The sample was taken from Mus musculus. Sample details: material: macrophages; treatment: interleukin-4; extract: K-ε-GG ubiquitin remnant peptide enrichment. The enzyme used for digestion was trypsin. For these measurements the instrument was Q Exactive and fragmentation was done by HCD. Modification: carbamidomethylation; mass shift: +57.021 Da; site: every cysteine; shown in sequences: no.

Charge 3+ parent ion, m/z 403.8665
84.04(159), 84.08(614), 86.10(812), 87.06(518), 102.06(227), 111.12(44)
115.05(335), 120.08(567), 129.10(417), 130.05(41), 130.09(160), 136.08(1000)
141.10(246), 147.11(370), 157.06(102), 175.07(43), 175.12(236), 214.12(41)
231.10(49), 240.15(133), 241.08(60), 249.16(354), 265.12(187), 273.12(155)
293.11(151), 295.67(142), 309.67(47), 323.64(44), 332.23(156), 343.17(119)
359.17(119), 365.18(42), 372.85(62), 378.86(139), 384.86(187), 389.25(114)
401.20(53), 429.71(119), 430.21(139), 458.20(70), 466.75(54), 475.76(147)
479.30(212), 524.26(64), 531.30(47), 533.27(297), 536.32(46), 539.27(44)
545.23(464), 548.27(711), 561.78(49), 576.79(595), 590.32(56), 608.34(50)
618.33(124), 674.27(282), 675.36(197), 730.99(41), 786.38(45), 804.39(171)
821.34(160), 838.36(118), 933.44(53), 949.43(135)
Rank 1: LYEEGSNK[GG]R, confident, 99%
Mods: a diglycine remnant of ubiquitin on K8
Theoretical neutral mass: 1208.5786 Da
Error: -0.7 ppm
Share of listed intensity explained: 30%
Cleavages seen: 5 of 8
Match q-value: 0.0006
Order not shown by the fragments: L1-Y2, E4-G5, N7-K8
Matched peaks:
84.04	Imm-E-H2O
86.10	Imm-L/I
87.06	Imm-N
102.06	Imm-E
136.08	Imm-Y
175.12	y1
249.16	a2
309.67	y4 2+
531.30	y3
618.33	y4
786.38	y6-H2O
804.39	y6
933.44	y7